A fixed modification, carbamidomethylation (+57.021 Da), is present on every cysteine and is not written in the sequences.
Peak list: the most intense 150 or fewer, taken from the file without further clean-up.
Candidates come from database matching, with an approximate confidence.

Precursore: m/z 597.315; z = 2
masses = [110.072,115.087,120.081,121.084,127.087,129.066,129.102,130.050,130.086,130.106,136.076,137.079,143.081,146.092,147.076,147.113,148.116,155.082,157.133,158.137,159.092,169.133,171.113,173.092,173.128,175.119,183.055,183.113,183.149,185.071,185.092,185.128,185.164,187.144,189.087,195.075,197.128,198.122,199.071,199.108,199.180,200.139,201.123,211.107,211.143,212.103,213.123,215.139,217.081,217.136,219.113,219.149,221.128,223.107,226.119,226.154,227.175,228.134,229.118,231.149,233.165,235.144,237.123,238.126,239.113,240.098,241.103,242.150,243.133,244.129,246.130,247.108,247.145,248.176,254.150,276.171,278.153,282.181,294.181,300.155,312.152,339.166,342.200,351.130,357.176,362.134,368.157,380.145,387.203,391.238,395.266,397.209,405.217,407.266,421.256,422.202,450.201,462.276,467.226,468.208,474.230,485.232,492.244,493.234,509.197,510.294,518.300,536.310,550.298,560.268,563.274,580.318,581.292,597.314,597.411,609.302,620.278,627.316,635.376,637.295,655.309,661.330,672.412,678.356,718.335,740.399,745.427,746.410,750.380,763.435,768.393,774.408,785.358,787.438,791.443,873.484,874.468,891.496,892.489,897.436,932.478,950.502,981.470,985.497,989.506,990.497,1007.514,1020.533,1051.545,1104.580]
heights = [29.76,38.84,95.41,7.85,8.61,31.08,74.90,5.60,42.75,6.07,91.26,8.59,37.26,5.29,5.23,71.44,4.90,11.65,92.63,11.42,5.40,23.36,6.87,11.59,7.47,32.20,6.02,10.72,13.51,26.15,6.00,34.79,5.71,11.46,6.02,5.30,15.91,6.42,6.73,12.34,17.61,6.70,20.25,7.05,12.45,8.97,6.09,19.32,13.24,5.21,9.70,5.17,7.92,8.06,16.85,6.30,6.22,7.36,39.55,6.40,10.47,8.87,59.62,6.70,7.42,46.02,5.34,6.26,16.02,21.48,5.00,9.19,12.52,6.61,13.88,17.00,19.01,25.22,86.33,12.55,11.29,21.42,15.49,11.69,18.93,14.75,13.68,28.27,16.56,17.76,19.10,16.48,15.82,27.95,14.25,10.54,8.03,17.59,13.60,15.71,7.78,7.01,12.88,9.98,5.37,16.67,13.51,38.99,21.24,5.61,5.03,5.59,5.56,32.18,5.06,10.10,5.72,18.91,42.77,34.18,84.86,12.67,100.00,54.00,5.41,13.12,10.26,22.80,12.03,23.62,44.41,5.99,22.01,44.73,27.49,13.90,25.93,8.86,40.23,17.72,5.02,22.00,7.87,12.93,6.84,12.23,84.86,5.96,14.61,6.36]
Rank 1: AATYDPLALMK
Probability: 99%
Modified residues: none | Molecular formula: C54H88N12O16S | Share of listed intensity explained: 27% | Bond coverage: 8 of 10 | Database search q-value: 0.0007 | Order not fixed by the main ion series: P6-L7
Peak annotations: a2 (115.087) | y1-H2O (129.102) | y1-NH3 (130.086) | y1-H2O M+1 (130.106) | imm(Y) (136.076) | imm(Y) M+1 (137.079) | b2 (143.081) | y1 (147.113) | y1 M+1 (148.116) | b3-H2O (226.119) | b3 (244.129) | y2 (278.153) | int(PLA) (282.181) | int(TYD-H2O) (362.134) | int(TYD) (380.145) | y3 (391.238) | int(PLAL) (395.266) | int(DPLA) (397.209) | y4 (462.276) | precursor++ (597.314) | y6 (672.412) | y7 (787.438) | y8 (950.502) | y9 (1051.545) | y10-H2O (1104.580)

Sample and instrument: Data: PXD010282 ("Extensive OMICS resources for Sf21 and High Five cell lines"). Organisms in this study: Spodoptera frugiperda and Trichoplusia ni. Experimental condition: strain: Sf21; material: cells; extract: tryptic peptides, high pH reversed-phase prefractionated; method: MaxQuant Andromeda peak list, HCD FTMS. Proteins were digested with trypsin. Fragments with a clear isotope pattern were recalculated as singly charged ions.